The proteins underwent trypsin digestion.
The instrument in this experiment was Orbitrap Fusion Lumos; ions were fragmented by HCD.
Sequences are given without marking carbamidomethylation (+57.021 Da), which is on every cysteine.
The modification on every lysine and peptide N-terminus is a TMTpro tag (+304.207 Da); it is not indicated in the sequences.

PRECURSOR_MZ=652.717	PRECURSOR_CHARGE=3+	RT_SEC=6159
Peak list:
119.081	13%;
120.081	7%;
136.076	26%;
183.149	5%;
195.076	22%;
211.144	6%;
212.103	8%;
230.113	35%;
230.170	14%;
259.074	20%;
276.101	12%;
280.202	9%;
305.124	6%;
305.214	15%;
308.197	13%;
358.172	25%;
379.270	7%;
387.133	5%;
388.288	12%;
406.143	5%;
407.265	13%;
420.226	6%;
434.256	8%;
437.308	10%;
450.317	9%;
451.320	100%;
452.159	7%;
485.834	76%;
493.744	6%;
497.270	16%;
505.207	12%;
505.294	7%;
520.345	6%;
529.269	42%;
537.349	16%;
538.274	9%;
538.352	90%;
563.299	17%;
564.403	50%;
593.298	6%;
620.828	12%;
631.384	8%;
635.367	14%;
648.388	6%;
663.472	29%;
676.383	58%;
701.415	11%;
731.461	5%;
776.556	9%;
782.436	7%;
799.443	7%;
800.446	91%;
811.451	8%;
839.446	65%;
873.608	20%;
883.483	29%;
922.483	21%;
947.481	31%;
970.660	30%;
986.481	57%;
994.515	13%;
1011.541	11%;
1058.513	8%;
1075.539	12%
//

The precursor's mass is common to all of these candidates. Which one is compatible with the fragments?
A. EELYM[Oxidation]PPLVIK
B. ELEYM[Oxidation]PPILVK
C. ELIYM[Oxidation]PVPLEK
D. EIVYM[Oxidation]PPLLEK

A, namely EELYM[Oxidation]PPLVIK.

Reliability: 99%
Explained peaks: 136.076 -> Y immonium, 183.149 -> int. PL-CO, 211.144 -> int. PL, 305.214 -> whole tag, 308.197 -> int. PPL, 407.265 -> int. PPLV, 434.256 -> b1, 437.308 -> y5++, 451.320 -> y1, 485.834 -> y6++, 505.207 -> int. YM[Oxidation]PP, 520.345 -> int. PPLVI, 563.299 -> b2, 564.403 -> y2, 631.384 -> precursor-CH4SO+++, 648.388 -> a3, 663.472 -> y3, 676.383 -> b3, 776.556 -> y4, 811.451 -> a4, 839.446 -> b4, 873.608 -> y5, 922.483 -> b5-CH4SO, 970.660 -> y6, 986.481 -> b5